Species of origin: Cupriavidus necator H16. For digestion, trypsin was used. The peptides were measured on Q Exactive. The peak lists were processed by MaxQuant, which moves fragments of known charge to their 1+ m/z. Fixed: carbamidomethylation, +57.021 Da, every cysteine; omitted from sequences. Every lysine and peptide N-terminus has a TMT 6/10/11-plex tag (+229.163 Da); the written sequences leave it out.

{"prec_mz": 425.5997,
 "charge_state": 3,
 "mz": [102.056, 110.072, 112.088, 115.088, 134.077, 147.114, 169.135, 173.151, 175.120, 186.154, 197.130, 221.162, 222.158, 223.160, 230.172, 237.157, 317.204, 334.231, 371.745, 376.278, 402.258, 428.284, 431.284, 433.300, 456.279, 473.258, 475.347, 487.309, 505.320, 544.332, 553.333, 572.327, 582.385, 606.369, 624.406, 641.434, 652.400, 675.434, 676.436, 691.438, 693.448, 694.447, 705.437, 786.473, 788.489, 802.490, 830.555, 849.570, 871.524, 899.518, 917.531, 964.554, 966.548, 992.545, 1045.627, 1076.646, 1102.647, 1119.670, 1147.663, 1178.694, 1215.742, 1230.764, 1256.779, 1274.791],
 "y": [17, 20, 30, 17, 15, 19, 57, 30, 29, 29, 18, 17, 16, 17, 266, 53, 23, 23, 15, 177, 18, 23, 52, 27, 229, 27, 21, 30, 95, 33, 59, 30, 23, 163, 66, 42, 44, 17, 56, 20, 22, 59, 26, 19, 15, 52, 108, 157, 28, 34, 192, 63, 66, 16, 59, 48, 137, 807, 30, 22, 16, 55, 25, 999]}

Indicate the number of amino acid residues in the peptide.
It contains 7 residues.

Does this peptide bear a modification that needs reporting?
Negative.

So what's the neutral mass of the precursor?
The calculation (m/z − 1.00728) × 3 returns 1273.777 Da.

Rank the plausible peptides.
SRPVTEK
Estimated probability: 0.99

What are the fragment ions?
1274.791 is precursor, 230.172 is whole tag, 456.279 is b2-17, 376.278 is y1, 606.369 is y3, 505.320 is y2, 553.333 is b3-17, 237.157 is b2(2+), 802.490 is y5, 652.400 is b4-17, 899.518 is b6, 487.309 is y2-18, 112.088 is R-17 immonium, 871.524 is a6, 705.437 is y4, 317.204 is b1, 102.056 is E immonium

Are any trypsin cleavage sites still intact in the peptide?
None present.

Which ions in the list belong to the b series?
b1, b2 and b6.